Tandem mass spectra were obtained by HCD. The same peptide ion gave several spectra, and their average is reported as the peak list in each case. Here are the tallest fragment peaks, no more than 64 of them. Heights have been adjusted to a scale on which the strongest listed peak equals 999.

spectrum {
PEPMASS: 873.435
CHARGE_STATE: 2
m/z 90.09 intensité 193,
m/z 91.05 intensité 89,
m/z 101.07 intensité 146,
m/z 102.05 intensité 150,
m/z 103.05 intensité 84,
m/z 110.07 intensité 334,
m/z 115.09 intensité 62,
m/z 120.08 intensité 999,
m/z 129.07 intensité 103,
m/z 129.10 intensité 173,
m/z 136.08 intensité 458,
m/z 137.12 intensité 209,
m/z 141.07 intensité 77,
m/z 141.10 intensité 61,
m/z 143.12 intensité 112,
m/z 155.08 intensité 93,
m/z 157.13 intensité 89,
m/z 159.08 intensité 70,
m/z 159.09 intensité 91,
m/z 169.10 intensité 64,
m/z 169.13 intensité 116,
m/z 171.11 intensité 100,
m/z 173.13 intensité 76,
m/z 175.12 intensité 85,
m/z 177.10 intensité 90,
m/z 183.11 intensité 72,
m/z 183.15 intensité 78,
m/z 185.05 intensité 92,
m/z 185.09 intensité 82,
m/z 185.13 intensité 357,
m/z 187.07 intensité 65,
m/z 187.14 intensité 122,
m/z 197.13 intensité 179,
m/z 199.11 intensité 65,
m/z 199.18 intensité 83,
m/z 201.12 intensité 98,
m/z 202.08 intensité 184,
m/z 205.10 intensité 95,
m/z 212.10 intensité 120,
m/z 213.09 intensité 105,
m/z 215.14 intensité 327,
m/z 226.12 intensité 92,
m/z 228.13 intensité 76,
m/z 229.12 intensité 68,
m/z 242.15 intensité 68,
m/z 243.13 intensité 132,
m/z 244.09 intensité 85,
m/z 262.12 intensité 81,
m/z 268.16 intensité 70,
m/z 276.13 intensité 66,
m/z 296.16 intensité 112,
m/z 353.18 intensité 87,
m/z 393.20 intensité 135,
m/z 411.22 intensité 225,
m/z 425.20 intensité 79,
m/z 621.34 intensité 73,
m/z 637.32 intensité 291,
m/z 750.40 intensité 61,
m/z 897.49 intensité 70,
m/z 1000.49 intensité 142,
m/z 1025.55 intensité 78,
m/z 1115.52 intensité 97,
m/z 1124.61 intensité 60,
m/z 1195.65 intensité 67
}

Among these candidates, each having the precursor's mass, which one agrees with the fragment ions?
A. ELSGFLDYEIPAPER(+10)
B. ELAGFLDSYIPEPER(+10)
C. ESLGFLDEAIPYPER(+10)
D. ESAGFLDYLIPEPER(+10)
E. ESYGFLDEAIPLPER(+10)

Result: B, ELAGFLDSYIPEPER(+10). The matched b and y ions number 3 for A, 7 for B, 2 for C, 4 for D and 3 for E.

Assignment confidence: confident, 99%
Fragment ions:
101.07 internal-AG-CO
102.05 a_1
120.08 immonium F
129.07 internal-AG
136.08 immonium Y
177.10 internal-GF-CO
185.13 y_1
201.12 internal-LD-CO
205.10 internal-GF
215.14 a_2
229.12 internal-LD
242.15 internal-LAG
243.13 b_2
276.13 internal-AGF
296.16 b_3-H2O
353.18 b_4-H2O
411.22 y_3
637.32 y_5
750.40 y_6
1000.49 y_8
1115.52 y_9